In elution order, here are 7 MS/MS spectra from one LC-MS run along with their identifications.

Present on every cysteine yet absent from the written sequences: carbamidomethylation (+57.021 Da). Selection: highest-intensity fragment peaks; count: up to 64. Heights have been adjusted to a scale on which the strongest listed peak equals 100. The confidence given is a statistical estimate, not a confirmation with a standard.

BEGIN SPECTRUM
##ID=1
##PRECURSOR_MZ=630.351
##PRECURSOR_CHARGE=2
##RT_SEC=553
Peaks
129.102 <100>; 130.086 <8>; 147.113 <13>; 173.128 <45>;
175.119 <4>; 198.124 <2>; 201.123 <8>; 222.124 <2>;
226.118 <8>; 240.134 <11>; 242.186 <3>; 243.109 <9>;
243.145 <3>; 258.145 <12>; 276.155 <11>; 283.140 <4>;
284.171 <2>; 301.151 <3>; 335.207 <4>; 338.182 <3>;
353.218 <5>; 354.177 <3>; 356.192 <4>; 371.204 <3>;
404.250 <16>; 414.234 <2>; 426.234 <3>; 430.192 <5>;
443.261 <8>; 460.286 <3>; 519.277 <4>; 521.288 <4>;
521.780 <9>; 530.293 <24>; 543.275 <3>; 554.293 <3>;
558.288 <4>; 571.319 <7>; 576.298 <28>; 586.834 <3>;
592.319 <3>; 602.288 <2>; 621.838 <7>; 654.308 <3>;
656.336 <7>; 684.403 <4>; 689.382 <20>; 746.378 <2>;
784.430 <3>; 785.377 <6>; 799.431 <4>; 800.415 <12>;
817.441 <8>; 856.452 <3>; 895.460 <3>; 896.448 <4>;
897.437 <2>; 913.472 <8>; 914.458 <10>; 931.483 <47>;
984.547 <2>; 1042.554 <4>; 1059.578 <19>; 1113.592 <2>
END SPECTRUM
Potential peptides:
1. SLKNQIGDKEK [99%]
Observed mass: 1258.687 Da
Labelled peaks: y1-H2O = 129.102 | y1-NH3 = 130.086 | y1 = 147.113 | a2 = 173.128 | b2 = 201.123 | int LK = 242.186 | int NQ = 243.109 | int KN = 243.145 | y2-H2O = 258.145 | y2 = 276.155 | int GDK = 301.151 | int NQI = 356.192 | int KNQ = 371.204 | y3 = 404.250 | int IGDK = 414.234 | b4-NH3 = 426.234 | int GDKE = 430.192 | b4 = 443.261 | y4 = 519.277 | y9-H2O^2 = 521.288 | y9-NH3^2 = 521.780 | y9^2 = 530.293 | b5-NH3 = 554.293 | y5-H2O = 558.288 | b5 = 571.319 | y5 = 576.298 | y10^2 = 586.834 | prec-NH3^2 = 621.838 | b6 = 684.403 | y6 = 689.382 | y7-H2O = 799.431 | y7-NH3 = 800.415 | y7 = 817.441 | b8 = 856.452 | y8-H2O = 913.472 | y8-NH3 = 914.458 | y8 = 931.483 | b9 = 984.547 | y9-NH3 = 1042.554 | y9 = 1059.578 | b10 = 1113.592

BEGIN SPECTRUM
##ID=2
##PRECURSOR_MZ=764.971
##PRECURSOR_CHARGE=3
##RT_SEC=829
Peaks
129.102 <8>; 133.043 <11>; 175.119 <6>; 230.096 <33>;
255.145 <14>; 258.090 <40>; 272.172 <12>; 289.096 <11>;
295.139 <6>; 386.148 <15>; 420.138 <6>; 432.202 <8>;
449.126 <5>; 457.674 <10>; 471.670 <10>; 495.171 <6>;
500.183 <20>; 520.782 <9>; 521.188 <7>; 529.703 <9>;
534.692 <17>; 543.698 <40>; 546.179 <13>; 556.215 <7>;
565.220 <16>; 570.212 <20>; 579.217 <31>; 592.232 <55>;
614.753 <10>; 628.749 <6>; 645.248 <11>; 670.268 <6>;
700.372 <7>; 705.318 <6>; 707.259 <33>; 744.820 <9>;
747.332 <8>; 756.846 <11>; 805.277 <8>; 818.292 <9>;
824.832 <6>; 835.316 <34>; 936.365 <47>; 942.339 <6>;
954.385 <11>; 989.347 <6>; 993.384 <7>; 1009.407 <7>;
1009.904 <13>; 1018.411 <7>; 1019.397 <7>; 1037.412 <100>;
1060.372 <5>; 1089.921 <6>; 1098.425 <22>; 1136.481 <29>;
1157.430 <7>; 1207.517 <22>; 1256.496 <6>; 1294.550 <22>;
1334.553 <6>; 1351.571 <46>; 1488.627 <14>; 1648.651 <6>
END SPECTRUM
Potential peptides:
1. PCQCVCHGSAVTTQDCCPR [99%]
Observed mass: 2291.891 Da
Labelled peaks: imm. C(cam) = 133.043 | y1 = 175.119 | a2 = 230.096 | y2-NH3 = 255.145 | b2 = 258.090 | y2 = 272.172 | int CQ = 289.096 | b3 = 386.148 | int CVC = 420.138 | y3 = 432.202 | int CQC = 449.126 | b7^2 = 471.670 | b8^2 = 500.183 | b9-H2O^2 = 534.692 | b9^2 = 543.698 | b4 = 546.179 | b10-H2O^2 = 570.212 | b10^2 = 579.217 | y4 = 592.232 | b11^2 = 628.749 | b5 = 645.248 | b12-H2O^2 = 670.268 | y5 = 707.259 | y13^2 = 744.820 | b6 = 805.277 | y6-NH3 = 818.292 | y14^2 = 824.832 | y6 = 835.316 | y7 = 936.365 | b7 = 942.339 | y16^2 = 954.385 | y17-H2O^2 = 1009.407 | y17-NH3^2 = 1009.904 | y17^2 = 1018.411 | y8-H2O = 1019.397 | y8 = 1037.412 | y18-NH3^2 = 1089.921 | y18^2 = 1098.425 | y9 = 1136.481 | b10 = 1157.430 | y10 = 1207.517 | b11 = 1256.496 | y11 = 1294.550 | y12-NH3 = 1334.553 | y12 = 1351.571 | y13 = 1488.627 | y14 = 1648.651

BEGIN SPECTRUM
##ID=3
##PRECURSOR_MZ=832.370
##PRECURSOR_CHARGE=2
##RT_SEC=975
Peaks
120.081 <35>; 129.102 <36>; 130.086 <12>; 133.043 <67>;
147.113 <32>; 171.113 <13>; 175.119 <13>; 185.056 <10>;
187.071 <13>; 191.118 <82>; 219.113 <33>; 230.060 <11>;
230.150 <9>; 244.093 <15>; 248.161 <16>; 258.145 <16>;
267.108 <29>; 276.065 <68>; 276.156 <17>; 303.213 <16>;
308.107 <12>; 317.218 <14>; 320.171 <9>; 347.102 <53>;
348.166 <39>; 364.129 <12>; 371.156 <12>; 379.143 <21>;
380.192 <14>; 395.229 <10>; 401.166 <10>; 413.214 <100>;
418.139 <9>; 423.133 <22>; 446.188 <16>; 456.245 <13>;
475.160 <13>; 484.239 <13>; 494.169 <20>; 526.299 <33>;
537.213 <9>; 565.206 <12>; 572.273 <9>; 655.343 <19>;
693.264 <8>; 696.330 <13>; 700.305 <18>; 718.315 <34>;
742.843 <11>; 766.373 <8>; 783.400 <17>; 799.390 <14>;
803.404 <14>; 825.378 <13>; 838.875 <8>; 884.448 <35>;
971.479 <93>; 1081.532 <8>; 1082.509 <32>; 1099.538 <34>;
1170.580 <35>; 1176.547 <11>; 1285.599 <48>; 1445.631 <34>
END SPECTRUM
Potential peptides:
1. AFCDAQSTQEIHEK [99%]
Observed mass: 1662.725 Da
Labelled peaks: imm. F = 120.081 | y1-H2O = 129.102 | y1-NH3 = 130.086 | imm. C(cam) = 133.043 | y1 = 147.113 | int DA = 187.071 | a2 = 191.118 | b2 = 219.113 | y2-H2O = 258.145 | int HE = 267.108 | int CD = 276.065 | y2 = 276.156 | int FC = 308.107 | int CDA = 347.102 | b3 = 379.143 | int EIH = 380.192 | y3 = 413.214 | int FCD = 423.133 | int STQE = 446.188 | int CDAQ = 475.160 | b4 = 494.169 | y4 = 526.299 | a5 = 537.213 | b5 = 565.206 | y5 = 655.343 | b6 = 693.264 | y6-NH3 = 766.373 | y6 = 783.400 | y7 = 884.448 | y8 = 971.479 | y9-H2O = 1081.532 | y9-NH3 = 1082.509 | y9 = 1099.538 | y10 = 1170.580 | y11 = 1285.599 | y12 = 1445.631

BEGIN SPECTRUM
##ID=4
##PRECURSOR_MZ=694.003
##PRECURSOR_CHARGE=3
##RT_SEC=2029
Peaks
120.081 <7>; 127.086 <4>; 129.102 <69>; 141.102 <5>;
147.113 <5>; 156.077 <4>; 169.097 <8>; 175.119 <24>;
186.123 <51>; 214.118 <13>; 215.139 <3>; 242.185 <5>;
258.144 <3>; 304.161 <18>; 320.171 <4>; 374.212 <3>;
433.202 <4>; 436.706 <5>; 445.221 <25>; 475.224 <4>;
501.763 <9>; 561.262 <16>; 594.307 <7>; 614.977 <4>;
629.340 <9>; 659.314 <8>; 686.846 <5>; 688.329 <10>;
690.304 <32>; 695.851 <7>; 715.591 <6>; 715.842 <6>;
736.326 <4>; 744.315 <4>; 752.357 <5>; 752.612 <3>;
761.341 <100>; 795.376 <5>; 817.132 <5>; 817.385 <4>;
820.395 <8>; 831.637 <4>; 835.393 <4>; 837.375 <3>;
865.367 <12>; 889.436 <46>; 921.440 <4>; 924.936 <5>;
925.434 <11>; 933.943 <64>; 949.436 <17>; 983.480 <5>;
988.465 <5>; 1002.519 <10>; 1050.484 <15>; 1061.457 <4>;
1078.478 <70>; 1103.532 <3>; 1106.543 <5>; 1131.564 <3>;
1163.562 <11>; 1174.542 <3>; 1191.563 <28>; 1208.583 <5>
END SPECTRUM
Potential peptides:
1. NVSSRFEEEIKAEQEER [99%]
Observed mass: 2078.987 Da
Labelled peaks: imm. F = 120.081 | y1 = 175.119 | a2 = 186.123 | b2 = 214.118 | int IK = 242.185 | y2 = 304.161 | y3 = 433.202 | y7-NH3^2 = 436.706 | y7^2 = 445.221 | b8^2 = 475.224 | y8^2 = 501.763 | y4 = 561.262 | b12-H2O^2 = 686.846 | prec-NH3^3 = 688.329 | y5 = 690.304 | b12^2 = 695.851 | y6-NH3 = 744.315 | y6 = 761.341 | b7 = 820.395 | y7 = 889.436 | a8 = 921.440 | y15-H2O^2 = 924.936 | y15-NH3^2 = 925.434 | y15^2 = 933.943 | b8 = 949.436 | y16^2 = 983.480 | y8 = 1002.519 | a9 = 1050.484 | b9-NH3 = 1061.457 | b9 = 1078.478 | y9 = 1131.564 | a10 = 1163.562 | b10-NH3 = 1174.542 | b10 = 1191.563

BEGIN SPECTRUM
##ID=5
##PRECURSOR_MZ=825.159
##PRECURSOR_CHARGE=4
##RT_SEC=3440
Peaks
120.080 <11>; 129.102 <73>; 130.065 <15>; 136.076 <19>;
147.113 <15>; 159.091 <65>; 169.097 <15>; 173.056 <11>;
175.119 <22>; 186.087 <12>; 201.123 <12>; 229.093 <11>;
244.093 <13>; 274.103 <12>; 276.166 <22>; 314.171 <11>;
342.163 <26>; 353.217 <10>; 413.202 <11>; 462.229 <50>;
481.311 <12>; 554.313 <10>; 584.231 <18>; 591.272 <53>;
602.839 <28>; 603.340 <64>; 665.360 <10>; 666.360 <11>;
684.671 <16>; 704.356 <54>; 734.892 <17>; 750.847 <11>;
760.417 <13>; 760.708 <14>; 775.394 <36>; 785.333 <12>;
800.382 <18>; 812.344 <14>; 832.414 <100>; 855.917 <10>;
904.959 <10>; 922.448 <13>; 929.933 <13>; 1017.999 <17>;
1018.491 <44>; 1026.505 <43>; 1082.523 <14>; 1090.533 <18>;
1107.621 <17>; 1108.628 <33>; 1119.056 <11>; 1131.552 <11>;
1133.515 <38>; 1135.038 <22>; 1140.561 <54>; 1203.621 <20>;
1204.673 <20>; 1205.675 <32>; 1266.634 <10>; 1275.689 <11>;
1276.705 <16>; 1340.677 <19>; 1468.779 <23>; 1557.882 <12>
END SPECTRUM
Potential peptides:
1. [Carbamyl]-ANLFNRYPALHKPENQDIDWGALEGETR [99%]
Observed mass: 3296.607 Da
Labelled peaks: imm. F = 120.080 | imm. Y = 136.076 | imm. W = 159.091 | int PA = 169.097 | y1 = 175.119 | b2 = 229.093 | int EN = 244.093 | y2 = 276.166 | int ALE = 314.171 | y4 = 462.229 | int PENQD = 584.231 | y5 = 591.272 | b17^3 = 684.671 | y6 = 704.356 | b12^2 = 734.892 | b19^3 = 760.708 | y7 = 775.394 | y8 = 832.414 | b15^2 = 904.959 | b7 = 922.448 | b17-NH3^2 = 1017.999 | y9 = 1018.491 | b17^2 = 1026.505 | b9 = 1090.533 | b19-H2O^2 = 1131.552 | y10 = 1133.515 | b19^2 = 1140.561 | b10 = 1203.621 | b11 = 1340.677 | b12 = 1468.779

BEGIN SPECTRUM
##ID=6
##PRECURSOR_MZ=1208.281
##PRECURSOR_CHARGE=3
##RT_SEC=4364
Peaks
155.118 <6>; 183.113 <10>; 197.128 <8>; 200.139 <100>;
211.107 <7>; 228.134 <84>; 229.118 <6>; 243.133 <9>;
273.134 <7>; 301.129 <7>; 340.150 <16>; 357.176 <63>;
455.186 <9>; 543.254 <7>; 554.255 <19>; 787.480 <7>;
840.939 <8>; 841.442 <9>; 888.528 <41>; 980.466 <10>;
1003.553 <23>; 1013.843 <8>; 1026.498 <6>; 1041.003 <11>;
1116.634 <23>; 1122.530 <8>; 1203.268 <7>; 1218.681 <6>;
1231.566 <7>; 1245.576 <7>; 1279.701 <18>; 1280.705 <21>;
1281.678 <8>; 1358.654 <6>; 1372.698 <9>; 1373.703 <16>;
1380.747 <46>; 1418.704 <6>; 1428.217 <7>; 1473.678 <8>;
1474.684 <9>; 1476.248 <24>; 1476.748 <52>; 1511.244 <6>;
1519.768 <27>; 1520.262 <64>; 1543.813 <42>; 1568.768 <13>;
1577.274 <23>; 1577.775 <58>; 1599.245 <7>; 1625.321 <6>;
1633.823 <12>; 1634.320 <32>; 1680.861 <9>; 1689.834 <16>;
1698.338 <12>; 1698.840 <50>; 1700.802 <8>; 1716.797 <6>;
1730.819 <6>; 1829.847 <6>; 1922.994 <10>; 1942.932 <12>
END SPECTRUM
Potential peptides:
1. NIEIDSPYEISRAPDELHYTYLDTFGRPVIV [99%]
Observed mass: 3621.821 Da
Labelled peaks: int PV = 197.128 | a2 = 200.139 | b2-NH3 = 211.107 | b2 = 228.134 | int ID = 229.118 | int IE = 243.133 | int HY-CO = 273.134 | int HY = 301.129 | b3-NH3 = 340.150 | b3 = 357.176 | int ELHY = 543.254 | y7 = 787.480 | y14^2 = 840.939 | y14^2 M+1 = 841.442 | y8 = 888.528 | y9 = 1003.553 | y10 = 1116.634 | b21-NH3^2 = 1245.576 | y11 = 1279.701 | y11 M+1 = 1280.705 | y22^2 = 1281.678 | y12 = 1380.747 | y24-H2O^2 = 1418.704 | y25^2 = 1476.248 | y25^2 M+1 = 1476.748 | y26-NH3^2 = 1511.244 | y26^2 = 1519.768 | y26^2 M+1 = 1520.262 | y13 = 1543.813 | b14-NH3 = 1568.768 | y27^2 = 1577.274 | y27^2 M+1 = 1577.775 | y28^2 = 1633.823 | y28^2 M+1 = 1634.320 | y14 = 1680.861 | y29-NH3^2 = 1689.834 | y29^2 = 1698.338 | b15 = 1700.802 | b16 = 1829.847 | y16 = 1922.994 | b17 = 1942.932

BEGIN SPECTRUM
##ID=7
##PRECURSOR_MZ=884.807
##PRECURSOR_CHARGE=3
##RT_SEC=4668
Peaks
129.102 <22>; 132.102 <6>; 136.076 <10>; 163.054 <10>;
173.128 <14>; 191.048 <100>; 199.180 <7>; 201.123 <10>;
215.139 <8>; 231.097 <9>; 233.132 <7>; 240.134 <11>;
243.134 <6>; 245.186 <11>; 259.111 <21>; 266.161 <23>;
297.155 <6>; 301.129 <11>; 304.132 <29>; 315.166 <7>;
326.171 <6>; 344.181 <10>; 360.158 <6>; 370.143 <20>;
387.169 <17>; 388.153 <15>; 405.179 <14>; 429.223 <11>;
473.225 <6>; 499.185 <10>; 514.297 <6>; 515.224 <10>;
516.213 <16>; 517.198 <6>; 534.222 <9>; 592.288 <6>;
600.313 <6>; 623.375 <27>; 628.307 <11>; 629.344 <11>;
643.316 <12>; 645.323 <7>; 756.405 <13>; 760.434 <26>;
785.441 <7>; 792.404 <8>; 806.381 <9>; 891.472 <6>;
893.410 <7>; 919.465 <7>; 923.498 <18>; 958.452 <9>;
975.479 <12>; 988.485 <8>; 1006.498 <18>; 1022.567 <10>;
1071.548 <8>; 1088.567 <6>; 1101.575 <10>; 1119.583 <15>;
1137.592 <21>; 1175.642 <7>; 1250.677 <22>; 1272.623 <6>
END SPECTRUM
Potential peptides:
1. [Carbamyl]-M[Oxidation]LTELEKALNSIIDVYHKYSLI [99%]
Observed mass: 2651.399 Da
Labelled peaks: y1 = 132.102 | imm. Y = 136.076 | a1 = 163.054 | int SI-CO = 173.128 | b1 = 191.048 | int SI = 201.123 | int LT = 215.139 | int TE = 231.097 | b2-CH4SO = 240.134 | int EL = 243.134 | y2 = 245.186 | int HK = 266.161 | int LNS-H2O = 297.155 | int YH = 301.129 | b2 = 304.132 | int LNS = 315.166 | int LTE-H2O = 326.171 | int LTE = 344.181 | b3-H2O = 387.169 | b3 = 405.179 | int YHK = 429.223 | int TELE = 473.225 | int DVYH = 515.224 | b4-H2O = 516.213 | b4 = 534.222 | int YHKY = 592.288 | y5 = 623.375 | b11^2 = 645.323 | y6 = 760.434 | y7 = 923.498 | b8-NH3 = 958.452 | b8 = 975.479 | y8 = 1022.567 | b9 = 1088.567 | y9-H2O = 1119.583 | y9 = 1137.592 | y10 = 1250.677 | b11-NH3 = 1272.623

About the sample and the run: The sample under study is from Homo sapiens. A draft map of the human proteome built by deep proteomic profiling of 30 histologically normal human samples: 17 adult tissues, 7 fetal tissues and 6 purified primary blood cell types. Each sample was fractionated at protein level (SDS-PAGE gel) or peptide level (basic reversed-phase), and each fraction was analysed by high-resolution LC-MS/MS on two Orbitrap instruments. Sample conditions: clinical group: histologically normal; time: adult; material: natural killer cells; extract: basic reversed-phase peptide fractionation; method: basic reversed-phase fractionation, LTQ Orbitrap Elite; fraction: 15. The experiment used HCD for fragmentation.